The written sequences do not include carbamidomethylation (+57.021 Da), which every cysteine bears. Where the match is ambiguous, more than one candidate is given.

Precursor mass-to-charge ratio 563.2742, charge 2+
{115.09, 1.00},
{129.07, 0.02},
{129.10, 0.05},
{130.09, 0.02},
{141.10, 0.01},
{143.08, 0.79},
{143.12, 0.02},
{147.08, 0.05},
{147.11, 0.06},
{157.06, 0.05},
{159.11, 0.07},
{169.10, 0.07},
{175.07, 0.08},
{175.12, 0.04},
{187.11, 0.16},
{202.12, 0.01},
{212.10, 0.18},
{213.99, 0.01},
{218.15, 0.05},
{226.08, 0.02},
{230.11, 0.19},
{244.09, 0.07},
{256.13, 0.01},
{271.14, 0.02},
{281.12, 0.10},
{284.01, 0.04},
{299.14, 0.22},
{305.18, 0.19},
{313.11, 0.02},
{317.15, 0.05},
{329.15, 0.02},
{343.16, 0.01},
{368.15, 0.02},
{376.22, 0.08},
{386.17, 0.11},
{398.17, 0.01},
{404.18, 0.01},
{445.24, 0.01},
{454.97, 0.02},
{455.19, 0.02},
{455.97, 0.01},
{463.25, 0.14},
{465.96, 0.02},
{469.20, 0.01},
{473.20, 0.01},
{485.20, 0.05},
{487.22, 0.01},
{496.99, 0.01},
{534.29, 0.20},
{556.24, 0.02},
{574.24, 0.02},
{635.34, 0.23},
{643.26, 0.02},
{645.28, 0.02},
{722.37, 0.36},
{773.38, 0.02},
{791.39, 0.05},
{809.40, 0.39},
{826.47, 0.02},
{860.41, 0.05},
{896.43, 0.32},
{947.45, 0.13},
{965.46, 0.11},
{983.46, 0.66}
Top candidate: [Carbamyl]-VSSSSTASASAK
Match confidence: confident, 99%
Theoretical neutral mass: 1124.5309 Da | Precursor mass error: +2.6 ppm | Intensity explained: 82% | Source protein: Hydroxyacyl-coenzyme A dehydrogenase, mitochondrial (HADH, Q16836) | Protein's organism: Homo sapiens | Precursor neutral mass: 1124.534 Da | Order not fixed by the main ion series: S8-A9
Peaks accounted for: 115.09 a1 | 143.08 b1 | 983.46 y11 | 809.40 y9 | 722.37 y8 | 896.43 y10 | 635.34 y7 | 299.14 b3-H2O | 534.29 y6 | 305.18 y3 | 230.11 b2 | 212.10 b2-H2O | 463.25 y5 | 386.17 b4-H2O | 965.46 y11-H2O | 175.07 int(SS) | 147.11 y1 | 157.06 int(SS-H2O) | 129.10 y1-H2O | 147.08 int(SS-CO) | 218.15 y2 | 317.15 b3 | 791.39 y9-H2O | 130.09 y1-NH3 | 574.24 b6-H2O | 645.28 b7-H2O | 473.20 b5-H2O | 202.12 a2 | 445.24 y5-H2O | 404.18 b4

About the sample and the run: Sample from Homo sapiens. Recorded for this sample: strain: HEK293T; material: cells; method: Q Exactive, data-dependent MS/MS. For these spectra the fragmentation method was HCD.